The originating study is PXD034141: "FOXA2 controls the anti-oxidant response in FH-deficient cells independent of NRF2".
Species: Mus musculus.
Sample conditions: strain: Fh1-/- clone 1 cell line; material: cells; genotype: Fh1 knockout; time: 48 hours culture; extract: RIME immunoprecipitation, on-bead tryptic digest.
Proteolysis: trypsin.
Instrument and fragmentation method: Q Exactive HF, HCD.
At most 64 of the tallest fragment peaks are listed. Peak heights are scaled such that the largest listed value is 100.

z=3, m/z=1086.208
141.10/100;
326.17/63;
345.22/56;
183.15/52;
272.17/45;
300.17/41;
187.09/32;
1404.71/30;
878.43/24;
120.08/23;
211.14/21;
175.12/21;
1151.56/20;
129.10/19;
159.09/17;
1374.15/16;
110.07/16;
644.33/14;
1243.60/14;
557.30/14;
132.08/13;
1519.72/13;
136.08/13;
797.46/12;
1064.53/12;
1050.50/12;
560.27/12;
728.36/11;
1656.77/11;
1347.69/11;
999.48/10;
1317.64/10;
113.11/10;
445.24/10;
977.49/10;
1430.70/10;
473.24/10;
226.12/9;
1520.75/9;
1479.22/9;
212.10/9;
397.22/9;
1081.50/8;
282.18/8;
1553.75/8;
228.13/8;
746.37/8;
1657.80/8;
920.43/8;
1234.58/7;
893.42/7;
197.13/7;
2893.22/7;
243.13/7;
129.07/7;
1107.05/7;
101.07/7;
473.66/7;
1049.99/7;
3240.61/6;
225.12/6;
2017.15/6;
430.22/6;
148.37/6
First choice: LWPLDFSSVLLEAEHDGPVSSVSFSPDGLR
Confidence: firm
PTMs: none | Chemical formula: C148H222N36O47 | Theoretical neutral mass: 3255.6088 Da | Intensity explained: 61% | Neutral mass: 3255.602 Da | Residues whose order the peaks leave open: L1-W2, D5-L10, L11-A13, P18-V19, S23-F24, P26-D27, G28-L29
Fragment matches:
* 326.17 = PLD internal
* 345.22 = y3
* 183.15 = PL-CO internal
* 272.17 = a2
* 300.17 = b2
* 1404.71 = y14
* 878.43 = y8
* 120.08 = imm. F
* 211.14 = PL internal
* 175.12 = y1
* 1151.56 = y11
* 159.09 = imm. W
* 1374.15 = y26 2+
* 110.07 = imm. H
* 644.33 = y6
* 557.30 = y5
* 1519.72 = y15
* 1064.53 = y10
* 560.27 = PLDFS internal
* 1656.77 = y16
* 1347.69 = y13
* 977.49 = y9
* 1430.70 = y27 2+
* 473.24 = PLDF internal
* 1479.22 = y28 2+
* 397.22 = b3
* 920.43 = y18-NH3 2+
* 1234.58 = y24-NH3 2+
* 893.42 = y17 2+
* 197.13 = PV internal
* 243.13 = LE internal
* 1049.99 = y20 2+
* 225.12 = LE-H2O internal